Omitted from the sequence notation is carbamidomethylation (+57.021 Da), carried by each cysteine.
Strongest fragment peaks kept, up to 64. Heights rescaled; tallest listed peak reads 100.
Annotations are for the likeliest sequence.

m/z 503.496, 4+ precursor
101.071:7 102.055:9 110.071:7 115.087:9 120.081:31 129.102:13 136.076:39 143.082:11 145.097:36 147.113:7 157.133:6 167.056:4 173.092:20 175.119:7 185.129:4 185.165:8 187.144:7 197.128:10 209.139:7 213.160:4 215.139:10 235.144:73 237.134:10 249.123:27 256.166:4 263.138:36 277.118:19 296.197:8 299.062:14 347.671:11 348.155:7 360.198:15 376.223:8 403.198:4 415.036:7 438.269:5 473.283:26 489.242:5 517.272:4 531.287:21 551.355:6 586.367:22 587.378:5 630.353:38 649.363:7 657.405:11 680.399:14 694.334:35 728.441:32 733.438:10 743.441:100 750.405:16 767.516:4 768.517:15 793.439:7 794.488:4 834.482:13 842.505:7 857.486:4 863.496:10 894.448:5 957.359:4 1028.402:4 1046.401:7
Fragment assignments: 147.113 [y1], 438.269 [y3], 551.355 [y4], 680.399 [y5], 173.092 [b2], 1046.401 [b9], 129.102 [y1-H2O], 1028.402 [b9-H2O], 145.097 [a2], 102.055 [imm(E)], 110.071 [imm(H)], 136.076 [imm(Y)]
Ranked matches:
1. TADVDHDYETAIELYKK, probability 90%
Modified residues: none
Chemical formula: C89H135N21O32
Monoisotopic mass: 2009.9582 Da
Bond coverage: 6 of 16
Order not shown by the fragments: T1-A2, D3-E9, T10-I12, Y15-K16
Likely interfering peptide: FEAAILNAR/2 at m/z 502.78, with 175.119 [y1], 277.118 [b2], 348.155 [b3], 360.198 [y3], 473.283 [y4], 586.367 [y5], 657.405 [y6], 728.441 [y7], 857.486 [y8]

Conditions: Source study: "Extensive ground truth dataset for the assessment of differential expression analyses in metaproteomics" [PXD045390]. Enzymatic digestion was performed using trypsin. The fragmentation method was HCD, and the measurements were made on Orbitrap Exploris 480.